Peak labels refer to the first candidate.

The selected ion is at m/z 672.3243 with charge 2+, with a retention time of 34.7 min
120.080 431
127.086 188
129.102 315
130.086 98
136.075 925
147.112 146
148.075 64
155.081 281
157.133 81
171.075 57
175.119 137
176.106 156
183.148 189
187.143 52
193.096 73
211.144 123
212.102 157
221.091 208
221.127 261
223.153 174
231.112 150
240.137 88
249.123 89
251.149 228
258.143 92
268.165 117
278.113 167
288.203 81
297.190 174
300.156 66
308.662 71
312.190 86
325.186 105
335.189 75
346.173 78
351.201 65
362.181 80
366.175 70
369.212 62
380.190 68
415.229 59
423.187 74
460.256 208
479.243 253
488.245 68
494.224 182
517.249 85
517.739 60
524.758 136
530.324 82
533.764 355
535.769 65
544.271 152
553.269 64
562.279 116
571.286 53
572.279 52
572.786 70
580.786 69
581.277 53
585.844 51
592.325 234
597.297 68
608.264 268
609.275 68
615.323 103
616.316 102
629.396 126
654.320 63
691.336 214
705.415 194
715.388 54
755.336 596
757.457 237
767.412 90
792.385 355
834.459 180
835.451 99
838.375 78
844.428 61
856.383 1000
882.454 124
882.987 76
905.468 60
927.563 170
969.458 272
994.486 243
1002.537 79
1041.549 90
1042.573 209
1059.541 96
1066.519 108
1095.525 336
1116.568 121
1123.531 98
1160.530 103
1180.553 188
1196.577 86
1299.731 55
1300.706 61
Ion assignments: F immonium at 120.080 | y1-H2O at 129.102 | y1-NH3 at 130.086 | Y immonium at 136.075 | y1 at 147.112 | a2 at 193.096 | int. GGP at 212.102 | b2 at 221.091 | y2-H2O at 258.143 | int. GPL at 268.165 | b3 at 278.113 | int. PLT at 312.190 | int. GGPL at 325.186 | int. GPLT at 369.212 | y3 at 423.187 | a5 at 460.256 | b5 at 488.245 | y4 at 494.224 | y9-H2O^2 at 524.758 | y9^2 at 533.764 | y5-CH4SO at 544.271 | y10-H2O^2 at 553.269 | y10^2 at 562.279 | b6-H2O at 571.286 | y5 at 608.264 | y6-CH4SO at 691.336 | y6 at 755.336 | y7-CH4SO at 792.385 | y7-H2O at 838.375 | y7 at 856.383 | y8-CH4SO at 905.468 | y8 at 969.458 | y10-CH4SO at 1059.541 | y9 at 1066.519 | y11-CH4SO at 1116.568 | y10 at 1123.531 | y11 at 1180.553
Best hit: YGGPLTFNAM(ox)EK
Reliability: 90%
Modifications: oxidation on M10
Chemical formula: C60H90N14O19S
Calculated mass: 1342.6227 Da
Precursor error: +8.4 ppm
Cleavages seen: 10 of 11
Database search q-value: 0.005
From protein: FACT complex subunit SSRP1-A (hmg-4, P41848)
Protein positions: 399-410
Protein's organism: Caenorhabditis elegans
Observed mass: 1342.634 Da
Order taken from the database: M10-E11

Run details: The sample analysed here came from Caenorhabditis elegans. The protease here was trypsin. Spectra were recorded on Orbitrap Exploris 480 using HCD fragmentation.